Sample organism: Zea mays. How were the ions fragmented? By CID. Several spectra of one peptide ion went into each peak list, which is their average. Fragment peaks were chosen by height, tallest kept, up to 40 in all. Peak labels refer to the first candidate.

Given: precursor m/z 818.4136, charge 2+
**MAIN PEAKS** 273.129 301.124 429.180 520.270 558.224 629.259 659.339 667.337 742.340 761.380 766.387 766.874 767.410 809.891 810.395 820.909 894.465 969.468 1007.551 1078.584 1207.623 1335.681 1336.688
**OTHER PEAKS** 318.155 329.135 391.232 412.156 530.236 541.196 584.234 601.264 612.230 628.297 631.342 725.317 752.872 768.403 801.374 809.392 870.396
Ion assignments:
273.13,a(2)
301.12,b(2)
329.14,internal QEA
391.23,y(3)
412.16,b(3)-NH3
429.18,b(3)
520.27,y(4)
541.20,b(4)-NH3
558.22,b(4)
601.26,a(5)
612.23,b(5)-NH3
629.26,b(5)
659.34,y(11)-H2O²⁺
667.34,y(5)
725.32,b(6)-NH3
742.34,b(6)
752.87,y(12)-NH3²⁺
761.38,y(12)²⁺
809.39,p-H2O²⁺
809.89,p-NH3²⁺
810.40,p-NH3²⁺ M+1
870.40,b(7)
894.47,y(7)
969.47,b(8)
1007.55,y(8)
1078.58,y(9)
1207.62,y(10)
1335.68,y(11)
1336.69,y(11) M+1
Match: NWQEALQVFEMLK
Confidence: 99%
PTMs: none | Explained intensity: 78% | Bond coverage: 10 of 12